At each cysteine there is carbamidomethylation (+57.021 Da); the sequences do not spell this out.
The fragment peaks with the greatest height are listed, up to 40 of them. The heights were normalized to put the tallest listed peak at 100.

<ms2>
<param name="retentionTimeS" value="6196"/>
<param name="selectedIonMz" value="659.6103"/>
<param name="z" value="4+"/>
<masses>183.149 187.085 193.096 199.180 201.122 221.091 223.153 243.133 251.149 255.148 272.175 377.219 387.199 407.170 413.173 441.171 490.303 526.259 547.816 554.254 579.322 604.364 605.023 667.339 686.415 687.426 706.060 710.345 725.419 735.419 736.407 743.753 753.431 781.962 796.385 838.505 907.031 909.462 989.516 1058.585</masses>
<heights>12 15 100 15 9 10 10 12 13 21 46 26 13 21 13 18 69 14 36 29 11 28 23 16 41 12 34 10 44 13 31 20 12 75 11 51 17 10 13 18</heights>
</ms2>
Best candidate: GYWISSEHLLELIDIIPLRPDR
Chance of being right: 99%
Modified residues: none
Elemental formula: C122H191N31O34
Theoretical neutral mass: 2634.4170 Da
Bond coverage: 12 of 21
Precursor neutral mass: 2634.412 Da
Peak annotations: {"a2": 193.096, "IS internal": 201.122, "b2": 221.091, "HL-CO internal": 223.153, "LE internal": 243.133, "HL internal": 251.149, "y6^2+": 377.219, "y3": 387.199, "b3": 407.170, "SSEH internal": 441.171, "y8^2+": 490.303, "y9^2+": 547.816, "PLRPD internal": 579.322, "y10^2+": 604.364, "y15^3+": 605.023, "y18^3+": 706.060, "y12^2+": 725.419, "y6-H2O": 735.419, "y6-NH3": 736.407, "y19^3+": 743.753, "y6": 753.431, "y13^2+": 781.962, "y14^2+": 838.505, "y15^2+": 907.031, "y18^2+": 1058.585}

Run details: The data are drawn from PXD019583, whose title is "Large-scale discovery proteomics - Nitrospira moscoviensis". The biological source of the sample is Nitrospira moscoviensis. Recorded for this sample: run type: fraction series; strain: M-1; genome: NZ_CP011801.1; material: cells; medium: NOB mineral salts medium with nitrite; setting: membrane bioreactor, steady state; extract: soluble protein fraction, high pH reversed-phase fractionated; fraction: high pH fraction 8. The digestion used trypsin. Mass spectrometer: Q Exactive.